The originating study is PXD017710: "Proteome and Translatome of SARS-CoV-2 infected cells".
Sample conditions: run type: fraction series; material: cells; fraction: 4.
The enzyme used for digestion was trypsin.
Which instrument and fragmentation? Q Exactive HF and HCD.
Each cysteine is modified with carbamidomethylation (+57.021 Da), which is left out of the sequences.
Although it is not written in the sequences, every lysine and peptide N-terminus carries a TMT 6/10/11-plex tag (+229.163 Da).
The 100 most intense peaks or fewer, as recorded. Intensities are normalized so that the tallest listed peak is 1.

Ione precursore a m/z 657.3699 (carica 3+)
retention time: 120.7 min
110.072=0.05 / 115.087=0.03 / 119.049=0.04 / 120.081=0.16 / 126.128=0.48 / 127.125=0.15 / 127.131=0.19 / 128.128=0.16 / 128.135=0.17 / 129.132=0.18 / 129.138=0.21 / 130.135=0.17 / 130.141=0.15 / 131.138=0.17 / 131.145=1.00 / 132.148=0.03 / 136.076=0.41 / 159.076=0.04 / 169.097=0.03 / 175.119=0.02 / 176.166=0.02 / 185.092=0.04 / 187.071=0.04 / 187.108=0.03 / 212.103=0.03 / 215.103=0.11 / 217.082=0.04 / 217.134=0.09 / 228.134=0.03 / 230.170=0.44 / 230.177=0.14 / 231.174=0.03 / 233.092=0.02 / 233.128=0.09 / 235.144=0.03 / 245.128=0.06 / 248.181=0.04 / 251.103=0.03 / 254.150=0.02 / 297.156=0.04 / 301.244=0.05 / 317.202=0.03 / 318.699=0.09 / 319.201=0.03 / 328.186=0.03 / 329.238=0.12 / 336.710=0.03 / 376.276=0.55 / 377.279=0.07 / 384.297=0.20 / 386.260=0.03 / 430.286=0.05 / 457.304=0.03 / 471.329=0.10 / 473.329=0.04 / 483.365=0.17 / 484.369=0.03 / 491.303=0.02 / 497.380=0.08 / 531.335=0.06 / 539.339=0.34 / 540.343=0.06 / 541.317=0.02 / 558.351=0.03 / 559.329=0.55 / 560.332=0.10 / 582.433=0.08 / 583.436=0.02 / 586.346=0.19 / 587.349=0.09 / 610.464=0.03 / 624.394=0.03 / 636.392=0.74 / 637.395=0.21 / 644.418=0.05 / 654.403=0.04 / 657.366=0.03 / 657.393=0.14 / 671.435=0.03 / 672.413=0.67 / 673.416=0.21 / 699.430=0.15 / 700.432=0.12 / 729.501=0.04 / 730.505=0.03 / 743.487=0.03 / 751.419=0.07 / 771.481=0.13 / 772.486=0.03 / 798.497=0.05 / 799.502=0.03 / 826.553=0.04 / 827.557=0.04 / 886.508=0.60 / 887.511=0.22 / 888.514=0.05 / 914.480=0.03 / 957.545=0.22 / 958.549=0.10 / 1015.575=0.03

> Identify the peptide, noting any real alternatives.
VTELVDAVYDPYK [near certain]

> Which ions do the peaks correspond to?
| m/z | ion |
|---|---|
| 126.128 | reporter ion |
| 127.125 | reporter ion |
| 127.131 | reporter ion |
| 128.128 | reporter ion |
| 128.135 | reporter ion |
| 129.132 | reporter ion |
| 129.138 | reporter ion |
| 130.135 | reporter ion |
| 130.141 | reporter ion |
| 131.138 | reporter ion |
| 131.145 | reporter ion |
| 132.148 | reporter ion 13C |
| 136.076 | immonium Y |
| 159.076 | int DA-CO |
| 187.071 | int DA |
| 187.108 | int VD-CO |
| 215.103 | int VD |
| 230.170 | intact tag |
| 231.174 | intact tag 13C |
| 301.244 | a1+ |
| 318.699 | y3++ |
| 319.201 | y3++ 13C |
| 328.186 | int LVD |
| 329.238 | b1+ |
| 376.276 | y1+ |
| 377.279 | y1+ 13C |
| 430.286 | b2+ |
| 531.335 | a3+ |
| 539.339 | y2+ |
| 540.343 | y2+ 13C |
| 541.317 | b3-H2O+ |
| 559.329 | b3+ |
| 560.332 | b3+ 13C |
| 636.392 | y3+ |
| 637.395 | y3+ 13C |
| 644.418 | a4+ |
| 654.403 | b4-H2O+ |
| 657.366 | p+++ |
| 672.413 | b4+ |
| 673.416 | b4+ 13C |
| 743.487 | a5+ |
| 751.419 | y4+ |
| 771.481 | b5+ |
| 772.486 | b5+ 13C |
| 886.508 | b6+ |
| 887.511 | b6+ 13C |
| 888.514 | b6+ 13C2 |
| 914.480 | y5+ |
| 957.545 | b7+ |
| 958.549 | b7+ 13C |